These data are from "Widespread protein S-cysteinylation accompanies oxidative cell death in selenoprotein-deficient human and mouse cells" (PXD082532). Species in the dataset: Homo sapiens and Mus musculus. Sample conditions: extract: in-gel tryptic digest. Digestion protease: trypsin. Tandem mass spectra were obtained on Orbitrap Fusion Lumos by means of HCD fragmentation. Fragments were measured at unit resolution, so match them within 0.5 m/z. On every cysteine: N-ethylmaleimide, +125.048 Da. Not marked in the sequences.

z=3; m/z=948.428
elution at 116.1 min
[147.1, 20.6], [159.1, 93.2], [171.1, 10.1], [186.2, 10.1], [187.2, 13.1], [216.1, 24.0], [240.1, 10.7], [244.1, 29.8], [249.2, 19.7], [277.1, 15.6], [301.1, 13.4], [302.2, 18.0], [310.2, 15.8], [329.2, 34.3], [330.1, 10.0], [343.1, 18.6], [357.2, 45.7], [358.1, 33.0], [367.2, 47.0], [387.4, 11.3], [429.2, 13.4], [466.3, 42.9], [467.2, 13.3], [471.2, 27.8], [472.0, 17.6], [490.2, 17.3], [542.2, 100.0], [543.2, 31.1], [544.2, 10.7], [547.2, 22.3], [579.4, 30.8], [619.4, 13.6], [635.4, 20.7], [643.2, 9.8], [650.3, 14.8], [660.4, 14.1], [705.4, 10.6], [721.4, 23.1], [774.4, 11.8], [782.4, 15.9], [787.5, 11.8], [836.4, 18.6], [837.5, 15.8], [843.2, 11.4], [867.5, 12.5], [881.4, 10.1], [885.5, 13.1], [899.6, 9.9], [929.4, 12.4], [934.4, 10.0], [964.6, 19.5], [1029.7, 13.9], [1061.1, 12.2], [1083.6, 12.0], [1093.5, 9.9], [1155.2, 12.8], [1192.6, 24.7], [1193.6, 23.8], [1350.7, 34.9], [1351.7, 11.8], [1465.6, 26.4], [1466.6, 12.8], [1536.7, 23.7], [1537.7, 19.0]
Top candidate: (+42.01)-AGWNAYIDNLM(+15.99)ADGTCQDAAIVGYK
Reliability: 0.99
Molecular formula: C124H183N31O42S2
Matched intensity: 56%
Backbone bonds with an ion: 18 of 24
Species: Homo sapiens
Neutral mass: 2842.262 Da
Peaks accounted for: y1+ 147.1 | immonium W 159.1 | b2+ 171.1 | y2+ 310.2 | a3+ 329.2 | b3+ 357.2 | y3+ 367.2 | y4+ 466.3 | y4+ 13C 467.2 | b4+ 471.2 | b5+ 542.2 | b5+ 13C 543.2 | y5+ 579.4 | y6+ 650.3 | b6+ 705.4 | y7+ 721.4 | y8+ 836.4 | y9+ 964.6 | y10+ 1192.6 | y12+ 1350.7 | y12+ 13C 1351.7 | y13+ 1465.6 | y13+ 13C 1466.6 | y14+ 1536.7 | y14+ 13C 1537.7